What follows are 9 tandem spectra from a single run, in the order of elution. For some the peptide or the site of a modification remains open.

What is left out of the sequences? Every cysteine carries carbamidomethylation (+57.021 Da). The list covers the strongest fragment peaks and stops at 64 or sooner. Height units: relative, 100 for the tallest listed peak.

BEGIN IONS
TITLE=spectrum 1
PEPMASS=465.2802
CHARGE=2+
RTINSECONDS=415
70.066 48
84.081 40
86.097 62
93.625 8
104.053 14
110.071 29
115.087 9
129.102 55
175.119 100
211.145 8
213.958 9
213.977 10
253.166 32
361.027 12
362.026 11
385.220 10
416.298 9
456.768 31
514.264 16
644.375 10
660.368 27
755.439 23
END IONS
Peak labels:
- y(1), 175.12
- y(3), 416.30
- y(5), 660.37
- b(3), 385.22
- b(4), 514.26
- b(6), 755.44
- b(2)-17, 253.17
- prec-17^2, 456.77
- imm K-17, 84.08
- imm L/I, 86.10
Best candidate: LRDEIKR 50%
Precursor neutral mass: 928.546 Da

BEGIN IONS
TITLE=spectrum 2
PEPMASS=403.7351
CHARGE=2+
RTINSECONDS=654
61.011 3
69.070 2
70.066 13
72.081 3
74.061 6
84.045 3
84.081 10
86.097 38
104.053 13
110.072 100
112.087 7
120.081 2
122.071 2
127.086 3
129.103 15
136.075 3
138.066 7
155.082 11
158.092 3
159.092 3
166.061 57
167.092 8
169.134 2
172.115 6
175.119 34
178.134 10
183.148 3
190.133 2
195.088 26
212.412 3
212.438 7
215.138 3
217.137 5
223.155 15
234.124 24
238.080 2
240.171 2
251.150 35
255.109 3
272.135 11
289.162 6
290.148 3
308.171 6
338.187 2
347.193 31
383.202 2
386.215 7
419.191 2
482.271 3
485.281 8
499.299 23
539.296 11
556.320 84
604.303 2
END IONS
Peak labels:
- y(1), 175.12
- y(2), 289.16
- y(4), 499.30
- y(5), 556.32
- y(6)^2, 347.19
- b(2), 251.15
- b(3), 308.17
- y(1)-17, 158.09
- y(2)-17, 272.14
- y(4)-17, 482.27
- y(5)-17, 539.30
- a(2), 223.16
- internal GP-28, 127.09
- internal GP, 155.08
- internal HG-28, 167.09
- internal HG, 195.09
- imm P, 70.07
- imm L/I, 86.10
- imm H, 110.07
- imm R-17, 112.09
Best candidate: IHGPINR 85%
Molecular formula: C35H59N13O9 | Precursor neutral mass: 805.456 Da

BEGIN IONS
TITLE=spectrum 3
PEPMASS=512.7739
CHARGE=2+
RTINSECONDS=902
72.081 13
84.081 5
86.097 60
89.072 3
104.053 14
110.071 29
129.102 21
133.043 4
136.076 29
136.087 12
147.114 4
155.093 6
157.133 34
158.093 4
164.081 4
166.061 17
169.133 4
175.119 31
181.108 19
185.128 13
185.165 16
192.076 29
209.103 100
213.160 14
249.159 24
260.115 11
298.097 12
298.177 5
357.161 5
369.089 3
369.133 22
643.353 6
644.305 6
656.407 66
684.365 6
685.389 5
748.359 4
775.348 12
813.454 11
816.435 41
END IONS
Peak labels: -
Best candidate: no confident match
Precursor neutral mass: 1023.533 Da

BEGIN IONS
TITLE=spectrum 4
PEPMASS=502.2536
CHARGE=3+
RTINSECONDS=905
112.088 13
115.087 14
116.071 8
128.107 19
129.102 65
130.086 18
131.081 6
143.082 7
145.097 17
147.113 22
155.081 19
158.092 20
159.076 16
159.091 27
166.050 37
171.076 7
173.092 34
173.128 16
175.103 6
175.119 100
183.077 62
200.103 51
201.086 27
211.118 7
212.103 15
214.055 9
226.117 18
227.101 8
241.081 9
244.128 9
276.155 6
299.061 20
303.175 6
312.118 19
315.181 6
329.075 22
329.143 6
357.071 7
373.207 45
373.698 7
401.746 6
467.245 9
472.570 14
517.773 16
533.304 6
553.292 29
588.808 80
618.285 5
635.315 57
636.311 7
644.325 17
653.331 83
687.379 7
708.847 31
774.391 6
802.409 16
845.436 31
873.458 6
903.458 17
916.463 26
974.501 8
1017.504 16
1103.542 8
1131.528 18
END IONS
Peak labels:
- y(1), 175.12
- y(5), 635.32
- y(8)^2, 467.25
- y(9)^2, 517.77
- y(10)^2, 553.29
- y(11)^2, 588.81
- y(12)^2, 653.33
- b(2), 200.10
- b(3), 329.14
- y(1)-17, 158.09
- y(5)-17, 618.29
- y(6)-17, 774.39
- y(8)-17, 916.46
- y(9)-17, 1017.50
- y(12)-18^2, 644.33
- y(13)-17^2, 708.85
- b(2)-17, 183.08
- b(3)-17, 312.12
- internal AA-28, 115.09
- internal AA, 143.08
- internal AT-28, 145.10
- internal AT-18, 155.08
- internal AT, 173.09
- internal EA, 201.09
- internal AAT-18, 226.12
- internal AAT, 244.13
- imm R-17, 112.09
Best candidate: AQEAATAARPYAER 98%
Molecular formula: C63H101N21O22 | Precursor neutral mass: 1503.739 Da

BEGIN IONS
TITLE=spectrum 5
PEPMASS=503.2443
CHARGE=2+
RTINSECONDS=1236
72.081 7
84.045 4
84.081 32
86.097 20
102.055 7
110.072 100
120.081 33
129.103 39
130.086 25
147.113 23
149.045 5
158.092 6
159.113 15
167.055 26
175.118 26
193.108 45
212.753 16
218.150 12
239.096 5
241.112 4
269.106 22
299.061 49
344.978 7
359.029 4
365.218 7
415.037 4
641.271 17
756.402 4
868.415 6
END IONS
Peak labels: -
Best candidate: unknown
Precursor neutral mass: 1004.474 Da

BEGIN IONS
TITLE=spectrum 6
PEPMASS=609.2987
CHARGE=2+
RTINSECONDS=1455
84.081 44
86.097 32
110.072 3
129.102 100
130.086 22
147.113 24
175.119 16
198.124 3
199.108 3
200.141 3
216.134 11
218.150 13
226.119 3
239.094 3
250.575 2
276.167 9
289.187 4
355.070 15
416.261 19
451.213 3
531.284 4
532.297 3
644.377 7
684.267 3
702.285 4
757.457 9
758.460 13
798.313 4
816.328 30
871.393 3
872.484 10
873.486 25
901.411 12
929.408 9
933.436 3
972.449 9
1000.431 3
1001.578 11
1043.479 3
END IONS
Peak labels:
- y(1), 147.11
- y(2), 218.15
- y(3), 289.19
- b(5), 702.29
- b(6), 816.33
- b(7), 929.41
- y(1)-18, 129.10
- y(1)-17, 130.09
- y(2)-18, 200.14
- b(5)-18, 684.27
- b(6)-18, 798.31
- a(7), 901.41
- imm K-17, 84.08
- imm L/I, 86.10
Best candidate: EWRDDNLAAK 95%
Molecular formula: C52H80N16O18 | Precursor neutral mass: 1216.583 Da
Probably co-isolated: SKKDLIDAVAR/2 at m/z 608.36, with y(1) 175.12, b(2) 216.13, y(4) 416.26, y(6) 644.38, y(7) 757.46, y(8) 872.48

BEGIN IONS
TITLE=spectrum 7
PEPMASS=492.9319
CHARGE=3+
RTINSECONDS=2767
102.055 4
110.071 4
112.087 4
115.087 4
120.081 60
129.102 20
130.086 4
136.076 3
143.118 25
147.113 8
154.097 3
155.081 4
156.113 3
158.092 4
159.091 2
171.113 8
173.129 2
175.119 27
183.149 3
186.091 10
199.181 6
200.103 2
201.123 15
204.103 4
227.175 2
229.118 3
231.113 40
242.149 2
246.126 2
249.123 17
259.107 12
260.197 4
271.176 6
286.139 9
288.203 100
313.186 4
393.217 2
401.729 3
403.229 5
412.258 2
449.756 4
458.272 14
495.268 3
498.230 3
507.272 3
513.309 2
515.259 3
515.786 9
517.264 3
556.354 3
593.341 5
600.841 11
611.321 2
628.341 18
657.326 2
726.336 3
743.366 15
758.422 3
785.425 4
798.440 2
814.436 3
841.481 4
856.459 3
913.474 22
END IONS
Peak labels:
- y(1), 175.12
- y(2), 288.20
- y(3), 403.23
- y(6)^2, 401.73
- y(7)^2, 458.27
- y(8)^2, 515.79
- y(10)^2, 600.84
- y(1)-17, 158.09
- y(2)-17, 271.18
- y(7)-17^2, 449.76
- y(8)-17^2, 507.27
- b(2)-18, 259.11
- b(6)-18, 657.33
- b(7)-18, 785.43
- b(7)-18^2, 393.22
- a(1), 102.06
- a(2), 249.12
- internal GL-28, 143.12
- internal GL, 171.11
- internal LD-28, 201.12
- internal LD, 229.12
- internal GLD, 286.14
- internal KRDD, 515.26
- imm R-17, 112.09
- imm F, 120.08
Best candidate: EFGLDIKRDDLR 95%
Molecular formula: C64H105N19O21 | Precursor neutral mass: 1475.774 Da

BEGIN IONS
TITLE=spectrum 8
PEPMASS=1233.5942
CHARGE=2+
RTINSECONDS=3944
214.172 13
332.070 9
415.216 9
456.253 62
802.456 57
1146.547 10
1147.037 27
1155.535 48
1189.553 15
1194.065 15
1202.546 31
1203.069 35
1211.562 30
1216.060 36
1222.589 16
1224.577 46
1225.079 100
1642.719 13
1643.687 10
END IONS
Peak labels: -
Best candidate: none found
Precursor neutral mass: 2465.174 Da

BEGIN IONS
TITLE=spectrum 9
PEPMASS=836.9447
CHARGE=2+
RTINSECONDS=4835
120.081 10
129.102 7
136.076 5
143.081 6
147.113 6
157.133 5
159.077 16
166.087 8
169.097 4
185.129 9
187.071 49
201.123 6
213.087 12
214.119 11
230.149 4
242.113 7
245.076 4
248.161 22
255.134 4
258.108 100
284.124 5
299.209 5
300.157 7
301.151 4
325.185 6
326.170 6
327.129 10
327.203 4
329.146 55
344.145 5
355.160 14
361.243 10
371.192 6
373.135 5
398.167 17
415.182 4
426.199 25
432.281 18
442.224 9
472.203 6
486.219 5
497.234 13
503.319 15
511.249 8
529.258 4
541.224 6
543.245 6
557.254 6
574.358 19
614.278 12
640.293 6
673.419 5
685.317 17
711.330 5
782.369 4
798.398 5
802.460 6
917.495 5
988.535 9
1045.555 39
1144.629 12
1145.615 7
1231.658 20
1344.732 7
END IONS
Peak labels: -
Best candidate: none found
Precursor neutral mass: 1671.875 Da

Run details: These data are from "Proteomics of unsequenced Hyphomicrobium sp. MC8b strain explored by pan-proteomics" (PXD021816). The sample is from Hyphomicrobium sp. MC8b. Differential label-free shotgun proteomics of the unsequenced dichloromethane-degrading bacterium Hyphomicrobium sp. MC8b grown with dichloromethane or methanol as sole carbon source (five biological replicates each in the study), searched against a pan-proteome database of 13 Hyphomicrobium genomes. The aim was to identify proteins needed for dichloromethane degradation, notably the DcmA dehalogenase. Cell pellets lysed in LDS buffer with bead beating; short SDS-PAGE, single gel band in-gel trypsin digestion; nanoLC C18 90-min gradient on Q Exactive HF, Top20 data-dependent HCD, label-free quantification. The peptides result from digestion with trypsin. Note that the instrument was Q Exactive HF.